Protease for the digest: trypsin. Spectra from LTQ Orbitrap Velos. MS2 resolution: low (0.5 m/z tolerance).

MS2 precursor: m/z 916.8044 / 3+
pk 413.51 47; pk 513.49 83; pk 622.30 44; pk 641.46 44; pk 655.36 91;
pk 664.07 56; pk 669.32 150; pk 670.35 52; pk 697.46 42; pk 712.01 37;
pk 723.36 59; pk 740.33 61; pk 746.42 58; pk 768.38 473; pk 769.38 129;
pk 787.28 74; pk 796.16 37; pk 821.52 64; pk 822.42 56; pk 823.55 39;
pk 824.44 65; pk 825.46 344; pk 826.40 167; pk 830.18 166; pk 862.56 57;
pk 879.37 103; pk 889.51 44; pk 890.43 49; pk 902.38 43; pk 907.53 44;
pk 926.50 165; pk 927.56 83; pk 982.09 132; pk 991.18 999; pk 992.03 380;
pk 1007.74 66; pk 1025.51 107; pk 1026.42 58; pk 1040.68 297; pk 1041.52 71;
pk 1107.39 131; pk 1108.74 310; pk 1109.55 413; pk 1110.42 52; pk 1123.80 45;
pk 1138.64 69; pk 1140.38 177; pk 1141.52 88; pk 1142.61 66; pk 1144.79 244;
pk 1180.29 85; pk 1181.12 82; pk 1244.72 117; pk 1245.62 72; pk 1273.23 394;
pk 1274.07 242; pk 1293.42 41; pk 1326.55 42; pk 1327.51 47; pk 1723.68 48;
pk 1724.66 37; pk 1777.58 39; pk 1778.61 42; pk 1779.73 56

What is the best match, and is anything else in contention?
IFEAAHVPIEWESVDVTPVRGPDGK
Est. probability: 99%

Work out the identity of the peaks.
{"513.49": "y10++", "664.07": "y13++", "669.32": "b6+", "670.35": "b6+ isotope", "712.01": "b12++", "746.42": "b13-H2O++", "768.38": "b7+", "769.38": "b7+ isotope", "821.52": "y15++", "825.46": "y8+", "826.40": "y8+ isotope", "830.18": "y23+++", "862.56": "b15++", "879.37": "y24+++", "926.50": "y9+", "927.56": "y9+ isotope", "982.09": "y18-H2O++", "991.18": "y18++", "1025.51": "y10+", "1026.42": "y10+ isotope", "1040.68": "y19++", "1109.55": "y20++", "1138.64": "b20++", "1140.38": "y11+", "1141.52": "y11+ isotope", "1144.79": "y21++", "1180.29": "y22++", "1244.72": "y23++", "1273.23": "b23++", "1326.55": "y13+", "1723.68": "b15+", "1724.66": "b15+ isotope"}

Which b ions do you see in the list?
b6, b7, b12, b15, b20 and b23.

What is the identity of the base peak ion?
m/z 991.18 is y18++: the last 18 residues (PIEWESVDVTPVRGPDGK), charge 2+.

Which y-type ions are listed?
y8, y9, y10, y11, y13, y15, y18, y19, y20, y21, y22, y23 and y24.

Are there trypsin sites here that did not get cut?
The peptide has 1, after R20.